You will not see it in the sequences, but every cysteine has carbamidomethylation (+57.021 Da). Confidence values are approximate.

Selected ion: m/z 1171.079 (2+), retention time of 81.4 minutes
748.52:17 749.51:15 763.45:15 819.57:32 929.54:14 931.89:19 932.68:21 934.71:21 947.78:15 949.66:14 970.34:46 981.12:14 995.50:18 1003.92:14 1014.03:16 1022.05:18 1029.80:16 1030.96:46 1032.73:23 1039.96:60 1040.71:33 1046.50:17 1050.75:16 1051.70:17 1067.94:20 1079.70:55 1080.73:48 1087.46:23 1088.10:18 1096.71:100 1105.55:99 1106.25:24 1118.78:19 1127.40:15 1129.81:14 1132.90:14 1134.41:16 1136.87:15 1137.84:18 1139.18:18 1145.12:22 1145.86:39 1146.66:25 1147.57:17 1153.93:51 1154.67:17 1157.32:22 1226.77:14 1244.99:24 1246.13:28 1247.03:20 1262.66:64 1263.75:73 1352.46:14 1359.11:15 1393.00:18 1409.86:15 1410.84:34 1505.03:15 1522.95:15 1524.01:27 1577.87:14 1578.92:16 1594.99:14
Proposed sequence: YATAEEVANTIVFLASDAASAIN (0.65)
Measured neutral mass: 2340.143 Da
Explained peaks:
748.52 17 y8
749.51 15 ?
763.45 15 ?
819.57 32 y9
929.54 14 ?
931.89 19 ?
932.68 21 y10
934.71 21 ?
947.78 15 ?
949.66 14 b9
970.34 46 ?
981.12 14 ?
995.50 18 ?
1003.92 14 ?
1014.03 16 ?
1022.05 18 ?
1029.80 16 ?
1030.96 46 ?
1032.73 23 b10-H2O
1039.96 60 ?
1040.71 33 ?
1046.50 17 ?
1050.75 16 b10
1051.70 17 ?
1067.94 20 ?
1079.70 55 y11
1080.73 48 ?
1087.46 23 ?
1088.10 18 ?
1096.71 100 ?
1105.55 99 ?
1106.25 24 ?
1118.78 19 ?
1127.40 15 ?
1129.81 14 ?
1132.90 14 ?
1134.41 16 ?
1136.87 15 ?
1137.84 18 ?
1139.18 18 ?
1145.12 22 ?
1145.86 39 ?
1146.66 25 ?
1147.57 17 ?
1153.93 51 ?
1154.67 17 ?
1157.32 22 ?
1226.77 14 ?
1244.99 24 ?
1246.13 28 ?
1247.03 20 ?
1262.66 64 b12
1263.75 73 ?
1352.46 14 ?
1359.11 15 ?
1393.00 18 y14
1409.86 15 b13
1410.84 34 ?
1505.03 15 ?
1522.95 15 b14
1524.01 27 ?
1577.87 14 y16
1578.92 16 y16 iso1
1594.99 14 ?

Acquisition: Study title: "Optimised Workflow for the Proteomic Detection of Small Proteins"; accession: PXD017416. Source organism: Bacillus subtilis subsp. subtilis str. 168. Experimental condition: strain: 168 trp+; material: cells (intracellular proteins); extract: Arg-C digest; method: LTQ Orbitrap Elite, CID. The technique used to fragment the peptides was CID. Expect fragment mass errors of up to 0.5 m/z.